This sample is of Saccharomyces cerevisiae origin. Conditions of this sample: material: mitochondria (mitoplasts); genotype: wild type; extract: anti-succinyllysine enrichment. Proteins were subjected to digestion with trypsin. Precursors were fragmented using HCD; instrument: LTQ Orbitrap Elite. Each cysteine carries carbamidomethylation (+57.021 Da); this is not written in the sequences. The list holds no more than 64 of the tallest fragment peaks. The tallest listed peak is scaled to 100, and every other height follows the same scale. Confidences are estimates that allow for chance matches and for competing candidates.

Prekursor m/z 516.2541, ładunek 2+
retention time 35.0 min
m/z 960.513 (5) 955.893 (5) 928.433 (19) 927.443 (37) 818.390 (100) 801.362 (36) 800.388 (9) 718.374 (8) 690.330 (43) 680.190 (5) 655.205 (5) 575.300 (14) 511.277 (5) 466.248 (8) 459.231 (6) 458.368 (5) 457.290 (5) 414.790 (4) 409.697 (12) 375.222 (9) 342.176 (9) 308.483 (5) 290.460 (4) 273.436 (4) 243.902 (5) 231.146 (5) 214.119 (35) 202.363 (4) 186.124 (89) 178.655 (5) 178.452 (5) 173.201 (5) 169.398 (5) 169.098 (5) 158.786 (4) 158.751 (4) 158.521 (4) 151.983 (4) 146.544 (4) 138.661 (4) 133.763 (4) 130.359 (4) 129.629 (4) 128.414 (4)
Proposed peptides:
1. NVQDEAKK[Succinyl] (confidence 0.80)
2. NVQDEAK[Succinyl]K (confidence 0.15)
The site of the modification is ambiguous.
Fragment matches (top candidate): 818.390 y6; 186.124 a2; 690.330 y5; 801.362 y6-NH3; 214.119 b2; 575.300 y4; 409.697 y6^2; 375.222 y2; 342.176 b3; 459.231 y7^2